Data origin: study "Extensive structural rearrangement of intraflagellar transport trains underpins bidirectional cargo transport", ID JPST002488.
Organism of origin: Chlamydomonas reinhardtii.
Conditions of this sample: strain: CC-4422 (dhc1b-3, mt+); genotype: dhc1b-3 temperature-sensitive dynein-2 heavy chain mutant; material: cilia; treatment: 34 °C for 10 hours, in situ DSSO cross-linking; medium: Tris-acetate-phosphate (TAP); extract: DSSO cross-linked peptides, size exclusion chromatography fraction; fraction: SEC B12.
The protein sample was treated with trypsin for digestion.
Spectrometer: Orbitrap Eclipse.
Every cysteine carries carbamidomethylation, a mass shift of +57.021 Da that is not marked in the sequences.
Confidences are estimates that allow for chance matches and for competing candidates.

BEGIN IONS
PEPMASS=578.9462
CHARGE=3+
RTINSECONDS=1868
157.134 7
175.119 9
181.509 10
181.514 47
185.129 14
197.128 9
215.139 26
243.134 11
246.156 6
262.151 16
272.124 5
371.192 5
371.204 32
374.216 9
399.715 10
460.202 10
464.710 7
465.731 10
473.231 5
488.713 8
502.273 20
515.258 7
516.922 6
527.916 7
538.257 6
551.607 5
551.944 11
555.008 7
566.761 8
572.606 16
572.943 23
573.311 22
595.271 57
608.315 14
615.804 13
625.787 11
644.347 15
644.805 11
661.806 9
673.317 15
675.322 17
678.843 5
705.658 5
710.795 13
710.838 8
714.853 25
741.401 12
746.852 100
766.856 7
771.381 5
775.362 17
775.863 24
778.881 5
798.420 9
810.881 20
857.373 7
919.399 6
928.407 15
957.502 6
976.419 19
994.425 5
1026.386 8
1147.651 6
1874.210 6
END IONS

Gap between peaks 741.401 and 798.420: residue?
The match is glycine (G): gap 57.019, residue mass 57.021.

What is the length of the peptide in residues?
15 residues long.

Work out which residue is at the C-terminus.
Arginine, R.

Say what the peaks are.
746.852 y13(2+), 371.204 y7(2+), 215.139 a2, 714.853 y13-CH4SO(2+), 572.943 precursor-H2O(3+), 573.311 y5, 502.273 y4, 976.419 b8-H2O, 644.347 y6, 673.317 y12(2+), 615.804 y11(2+), 741.401 y7, 243.134 b2, 460.202 b7-H2O(2+), 399.715 y8(2+), 374.216 y3, 798.420 y8, 175.119 y1, 488.713 b8-H2O(2+), 919.399 b7-H2O, 246.156 y2, 473.231 y9(2+), 994.425 b8

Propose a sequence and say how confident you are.
EIFDREM(ox)GPAAQQAR
Estimated confidence: 99%
Alternatives: none close

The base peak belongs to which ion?
Ion: y13(2+). m/z: 746.852. Corresponds to the last 13 residues (FDREMGPAAQQAR), charge 2+.

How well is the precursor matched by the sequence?
Theoretical m/z = 578.9458, thus error = +0.7 ppm.

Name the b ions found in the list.
b2 and b8.

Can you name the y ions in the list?
y1, y2, y3, y4, y5, y6, y7, y8, y9, y11, y12 and y13.